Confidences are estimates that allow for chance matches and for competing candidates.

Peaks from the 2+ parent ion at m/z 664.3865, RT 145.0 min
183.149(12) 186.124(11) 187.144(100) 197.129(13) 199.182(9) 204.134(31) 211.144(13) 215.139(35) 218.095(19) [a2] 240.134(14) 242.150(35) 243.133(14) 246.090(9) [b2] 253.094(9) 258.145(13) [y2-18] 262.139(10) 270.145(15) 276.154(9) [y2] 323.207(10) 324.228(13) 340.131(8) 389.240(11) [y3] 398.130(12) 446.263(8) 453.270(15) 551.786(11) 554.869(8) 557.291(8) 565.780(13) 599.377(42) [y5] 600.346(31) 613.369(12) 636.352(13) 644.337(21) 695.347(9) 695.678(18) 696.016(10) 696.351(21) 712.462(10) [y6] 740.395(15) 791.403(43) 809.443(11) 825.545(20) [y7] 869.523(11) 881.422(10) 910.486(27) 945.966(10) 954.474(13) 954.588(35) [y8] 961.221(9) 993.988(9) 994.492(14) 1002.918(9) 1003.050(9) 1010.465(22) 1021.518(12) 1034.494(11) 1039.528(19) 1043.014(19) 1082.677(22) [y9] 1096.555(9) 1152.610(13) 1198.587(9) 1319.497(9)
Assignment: NMKELLPILEK - 99%
Intensity explained: 18% | Bonds covered: 7 of 10 | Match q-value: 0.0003 | Protein's organism: Chlorobaculum tepidum | Observed mass: 1326.758 Da | Specificity: one end was not made by the enzyme

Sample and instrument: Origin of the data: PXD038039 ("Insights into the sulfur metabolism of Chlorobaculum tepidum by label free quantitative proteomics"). The sample analysed here came from Chlorobaculum tepidum TLS. Experimental condition: material: whole cell lysate; time: 40 hours post incubation. Peptides were produced with trypsin as the protease. MS/MS fragmentation: HCD.